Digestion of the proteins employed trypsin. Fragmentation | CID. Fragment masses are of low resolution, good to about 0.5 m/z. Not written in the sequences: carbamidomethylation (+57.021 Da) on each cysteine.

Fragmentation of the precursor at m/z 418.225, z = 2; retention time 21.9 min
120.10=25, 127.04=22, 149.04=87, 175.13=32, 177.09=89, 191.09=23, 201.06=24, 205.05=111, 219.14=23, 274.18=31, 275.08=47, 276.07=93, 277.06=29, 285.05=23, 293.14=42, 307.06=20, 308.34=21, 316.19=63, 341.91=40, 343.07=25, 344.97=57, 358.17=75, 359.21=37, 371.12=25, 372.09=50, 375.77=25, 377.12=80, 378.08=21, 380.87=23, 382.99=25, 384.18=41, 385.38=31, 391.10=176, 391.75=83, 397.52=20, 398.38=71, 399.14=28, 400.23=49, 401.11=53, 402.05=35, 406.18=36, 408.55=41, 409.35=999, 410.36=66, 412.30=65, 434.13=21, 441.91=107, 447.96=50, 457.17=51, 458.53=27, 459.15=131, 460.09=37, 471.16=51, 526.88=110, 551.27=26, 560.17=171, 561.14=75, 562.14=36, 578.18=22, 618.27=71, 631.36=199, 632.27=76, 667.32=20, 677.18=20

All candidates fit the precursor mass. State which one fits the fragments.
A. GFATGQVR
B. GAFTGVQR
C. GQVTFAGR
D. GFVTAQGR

The answer is A. Tally of matched b and y ions: 12 for A, 7 for B, 4 for C and 4 for D.

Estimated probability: 99%
Fragment matches:
120.10 imm(F)
175.13 y1+
177.09 a2+
205.05 b2+
274.18 y2+
276.07 b3+
377.12 b4+
378.08 b4+ iso1
384.18 y3-H2O+
409.35 parent-H2O++
434.13 b5+
459.15 y4+
460.09 y4+ iso1
560.17 y5+
561.14 y5+ iso1
631.36 y6+
632.27 y6+ iso1